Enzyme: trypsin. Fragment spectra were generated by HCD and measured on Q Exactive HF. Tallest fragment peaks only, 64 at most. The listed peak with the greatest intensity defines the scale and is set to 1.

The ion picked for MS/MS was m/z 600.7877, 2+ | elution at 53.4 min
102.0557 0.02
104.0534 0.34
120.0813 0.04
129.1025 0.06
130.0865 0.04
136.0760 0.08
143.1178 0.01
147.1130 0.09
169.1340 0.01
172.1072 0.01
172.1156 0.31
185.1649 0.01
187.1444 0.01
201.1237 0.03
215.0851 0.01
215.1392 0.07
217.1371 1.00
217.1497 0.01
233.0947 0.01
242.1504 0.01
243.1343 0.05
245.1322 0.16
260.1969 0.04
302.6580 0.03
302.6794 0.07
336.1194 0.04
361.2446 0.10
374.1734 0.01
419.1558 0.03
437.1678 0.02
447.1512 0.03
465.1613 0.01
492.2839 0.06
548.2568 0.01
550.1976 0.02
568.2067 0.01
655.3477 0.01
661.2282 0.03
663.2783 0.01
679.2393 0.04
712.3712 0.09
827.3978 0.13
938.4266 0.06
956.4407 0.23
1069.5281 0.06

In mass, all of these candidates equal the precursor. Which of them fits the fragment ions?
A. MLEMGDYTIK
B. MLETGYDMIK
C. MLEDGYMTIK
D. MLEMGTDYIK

Pick C, MLEDGYMTIK.

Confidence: 99%
Ions assigned: 102.0557: immonium E, 104.0534: immonium M, 129.1025: y1-H2O, 130.0865: y1-NH3, 136.0760: immonium Y, 147.1130: y1, 187.1444: TI-CO internal, 215.0851: MT-H2O internal, 215.1392: TI internal, 217.1371: a2, 233.0947: MT internal, 243.1343: LE internal, 245.1322: b2, 260.1969: y2, 336.1194: DGY internal, 361.2446: y3, 374.1734: b3, 465.1613: EDGY internal, 492.2839: y4, 655.3477: y5, 712.3712: y6, 827.3978: y7, 938.4266: y8-H2O, 956.4407: y8, 1069.5281: y9